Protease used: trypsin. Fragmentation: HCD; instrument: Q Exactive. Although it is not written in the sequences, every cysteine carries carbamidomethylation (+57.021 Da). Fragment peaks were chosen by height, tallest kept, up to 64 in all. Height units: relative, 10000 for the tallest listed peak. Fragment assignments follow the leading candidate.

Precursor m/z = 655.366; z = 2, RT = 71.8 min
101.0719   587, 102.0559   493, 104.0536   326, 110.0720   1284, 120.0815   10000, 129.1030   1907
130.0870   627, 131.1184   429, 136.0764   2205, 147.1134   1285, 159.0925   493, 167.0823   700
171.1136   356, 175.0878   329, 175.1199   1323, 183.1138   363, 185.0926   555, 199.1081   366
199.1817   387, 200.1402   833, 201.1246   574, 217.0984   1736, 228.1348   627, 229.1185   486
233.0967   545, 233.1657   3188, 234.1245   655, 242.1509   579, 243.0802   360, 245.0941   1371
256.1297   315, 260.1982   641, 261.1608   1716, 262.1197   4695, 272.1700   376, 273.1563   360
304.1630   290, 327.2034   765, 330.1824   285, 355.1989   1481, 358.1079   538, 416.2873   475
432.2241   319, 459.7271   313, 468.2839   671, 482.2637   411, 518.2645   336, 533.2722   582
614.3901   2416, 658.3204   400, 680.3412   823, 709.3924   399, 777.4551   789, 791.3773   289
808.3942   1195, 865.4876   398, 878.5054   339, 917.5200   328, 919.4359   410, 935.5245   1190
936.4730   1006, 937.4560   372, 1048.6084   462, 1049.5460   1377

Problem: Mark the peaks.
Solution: 120.0815 F immonium, 129.1030 y1-18, 130.0870 y1-17, 136.0764 Y immonium, 147.1134 y1, 171.1136 internal LG, 199.1081 internal PT, 200.1402 internal NL-28, 228.1348 internal NL, 234.1245 a2, 245.0941 b2-17, 256.1297 internal PTG, 260.1982 y2, 262.1197 b2, 355.1989 internal PTGV, 416.2873 y4, 432.2241 b4, 468.2839 internal PTGVI, 533.2722 b5, 614.3901 y6, 777.4551 y7, 878.5054 y8, 917.5200 y9-18, 935.5245 y9, 1048.6084 y10

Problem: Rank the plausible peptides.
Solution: FNLGTYPTGVIK [high, 99%]

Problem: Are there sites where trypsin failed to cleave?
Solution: No.

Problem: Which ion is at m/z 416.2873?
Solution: The ion observed at m/z 416.2873 is y4. It represents the last 4 residues (GVIK), charge 1+.

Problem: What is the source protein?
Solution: Rhamnogalacturonan lyase domain-containing protein (kustd1699, Q1PZD9, Kuenenia stuttgartiensis), residues 167 to 178 (not unique: other genes encoding it, 1).

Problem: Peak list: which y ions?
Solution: y1, y2, y4, y6, y7, y8, y9 and y10.